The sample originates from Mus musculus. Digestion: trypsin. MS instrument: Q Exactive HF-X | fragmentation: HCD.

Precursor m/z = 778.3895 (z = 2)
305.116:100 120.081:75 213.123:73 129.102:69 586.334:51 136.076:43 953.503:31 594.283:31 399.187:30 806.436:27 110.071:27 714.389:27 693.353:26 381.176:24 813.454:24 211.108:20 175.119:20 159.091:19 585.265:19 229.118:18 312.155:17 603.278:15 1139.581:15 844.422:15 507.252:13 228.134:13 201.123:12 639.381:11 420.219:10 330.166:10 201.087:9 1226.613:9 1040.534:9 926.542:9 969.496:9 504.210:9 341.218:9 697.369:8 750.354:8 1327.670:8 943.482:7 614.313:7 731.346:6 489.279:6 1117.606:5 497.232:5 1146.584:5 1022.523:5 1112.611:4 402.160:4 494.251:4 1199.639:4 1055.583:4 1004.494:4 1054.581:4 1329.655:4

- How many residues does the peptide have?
  It has 14 residues.

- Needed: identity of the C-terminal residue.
  It is arginine (R).

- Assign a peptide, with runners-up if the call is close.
  [Acetyl]-SVTSWFLVSSSGTR - almost certain, 99%

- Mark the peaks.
  175.119 y1+ | 420.219 y4+ | 507.252 y5+ | 594.283 y6+ | 693.353 y7+ | 806.436 y8+ | 953.503 y9+ | 1139.581 y10+ | 1226.613 y11+ | 1327.670 y12+ | 229.118 b2+ | 330.166 b3+ | 603.278 b5+ | 750.354 b6+ | 211.108 b2-H2O+ | 312.155 b3-H2O+ | 399.187 b4-H2O+ | 585.265 b5-H2O+ | 201.123 a2+ | 120.081 immonium F | 159.091 immonium W